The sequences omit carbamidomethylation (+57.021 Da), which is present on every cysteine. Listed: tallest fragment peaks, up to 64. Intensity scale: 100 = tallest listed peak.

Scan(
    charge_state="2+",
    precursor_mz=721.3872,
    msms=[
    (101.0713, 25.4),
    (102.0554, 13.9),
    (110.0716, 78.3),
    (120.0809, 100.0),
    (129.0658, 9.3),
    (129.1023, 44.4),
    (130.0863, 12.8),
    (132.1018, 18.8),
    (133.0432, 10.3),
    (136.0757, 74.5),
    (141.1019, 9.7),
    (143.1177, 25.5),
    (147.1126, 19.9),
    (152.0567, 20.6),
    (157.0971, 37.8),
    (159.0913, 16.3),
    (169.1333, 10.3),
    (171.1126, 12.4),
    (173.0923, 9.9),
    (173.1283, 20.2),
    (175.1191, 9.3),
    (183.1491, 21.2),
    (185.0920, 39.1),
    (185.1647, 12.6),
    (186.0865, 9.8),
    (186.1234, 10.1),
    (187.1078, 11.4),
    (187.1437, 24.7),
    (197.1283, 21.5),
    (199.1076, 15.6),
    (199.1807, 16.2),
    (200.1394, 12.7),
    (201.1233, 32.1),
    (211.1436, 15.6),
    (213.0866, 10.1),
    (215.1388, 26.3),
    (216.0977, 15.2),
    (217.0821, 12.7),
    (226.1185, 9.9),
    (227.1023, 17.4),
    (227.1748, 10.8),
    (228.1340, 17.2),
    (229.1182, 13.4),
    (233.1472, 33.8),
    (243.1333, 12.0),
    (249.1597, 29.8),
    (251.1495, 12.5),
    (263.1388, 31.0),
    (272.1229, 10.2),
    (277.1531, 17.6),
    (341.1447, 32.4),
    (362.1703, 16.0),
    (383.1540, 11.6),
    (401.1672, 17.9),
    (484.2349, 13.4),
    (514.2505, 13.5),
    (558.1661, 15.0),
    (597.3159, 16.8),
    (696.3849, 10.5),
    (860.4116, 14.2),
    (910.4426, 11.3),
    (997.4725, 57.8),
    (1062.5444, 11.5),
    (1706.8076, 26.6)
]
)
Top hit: SPSELFAQHIVTI (near certain, 99%)
PTMs: none; Elemental formula: C66H104N16O20; Calculated monoisotopic mass: 1440.7613 Da; Mass error: -1.0 ppm; Bonds covered: 8 of 12; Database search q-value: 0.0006; Protein: Thyroid hormone receptor-associated protein 3 (Thrap3, Q569Z6); Species: Mus musculus; Measured neutral mass: 1440.760 Da; Peptide ends: one end was not made by the enzyme
Annotated peaks: imm Q = 101.0713, imm E = 102.0554, imm H = 110.0716, imm F = 120.0809, y(1) = 132.1018, a(2) = 157.0971, b(2) = 185.0920, y(2)-H2O = 215.1388, y(2) = 233.1472, b(3) = 272.1229, b(4)-H2O = 383.1540, b(4) = 401.1672, b(5) = 514.2505, b(8) = 860.4116, b(9) = 997.4725

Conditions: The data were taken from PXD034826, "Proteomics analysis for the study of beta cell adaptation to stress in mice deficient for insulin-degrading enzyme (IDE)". The sample under study is from Mus musculus. Experimental condition: strain: NOD; material: pancreatic islets. Cleaved with trypsin. The instrument used was timsTOF. Processing: isotope clusters collapsed and converted to charge 1; other peaks left as measured.